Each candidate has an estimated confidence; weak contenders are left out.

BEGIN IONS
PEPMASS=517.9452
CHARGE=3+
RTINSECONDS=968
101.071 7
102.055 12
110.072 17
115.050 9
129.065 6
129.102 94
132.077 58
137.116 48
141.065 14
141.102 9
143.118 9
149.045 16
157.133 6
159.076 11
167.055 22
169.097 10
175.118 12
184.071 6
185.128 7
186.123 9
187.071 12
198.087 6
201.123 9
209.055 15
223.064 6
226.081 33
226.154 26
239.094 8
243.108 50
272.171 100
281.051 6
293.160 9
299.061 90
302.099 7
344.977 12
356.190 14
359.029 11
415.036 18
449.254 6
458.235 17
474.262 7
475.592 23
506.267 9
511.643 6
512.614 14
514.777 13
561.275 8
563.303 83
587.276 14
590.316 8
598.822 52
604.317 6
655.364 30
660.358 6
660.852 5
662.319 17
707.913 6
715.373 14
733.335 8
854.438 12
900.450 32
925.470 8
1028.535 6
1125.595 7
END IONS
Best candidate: NQIAPKGQKEGEPR - 0.99
Mods: none | Elemental formula: C65H110N22O22 | Precursor error: -1.8 ppm | Intensity explained: 48% | Bond coverage: 10 of 13 | Taxon: Homo sapiens
Assignments:
272.17  y2
563.30  y10²⁺
598.82  y11²⁺
243.11  b2
226.08  b2-NH3
900.45  y8
655.36  y12²⁺
226.15  PK internal
458.24  y4
587.28  y5
715.37  y6
356.19  b3
514.78  y9²⁺
187.07  EG internal
175.12  y1
102.06  imm. E
159.08  EG-CO internal
169.10  AP internal
186.12  KG internal
506.27  b5-H2O
141.10  AP-CO internal
101.07  imm. Q
1125.60  y10
185.13  IA internal
157.13  IA-CO internal

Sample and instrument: Sample from Homo sapiens. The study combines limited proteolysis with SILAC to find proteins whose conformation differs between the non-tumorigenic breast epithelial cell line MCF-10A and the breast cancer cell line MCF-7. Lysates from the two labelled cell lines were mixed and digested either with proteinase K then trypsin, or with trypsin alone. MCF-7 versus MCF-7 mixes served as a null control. SILAC-labelled cell lysates mixed, limited proteolysis with proteinase K followed by trypsin (double digestion) or trypsin only (single digestion); bottom-up LC-MS/MS on a Q Exactive, three technical injections per biological replicate. Experimental condition: material: cell lysate; method: SILAC, Q Exactive; silac pair: MCF-10A vs MCF-7. Tandem mass spectra were obtained by HCD.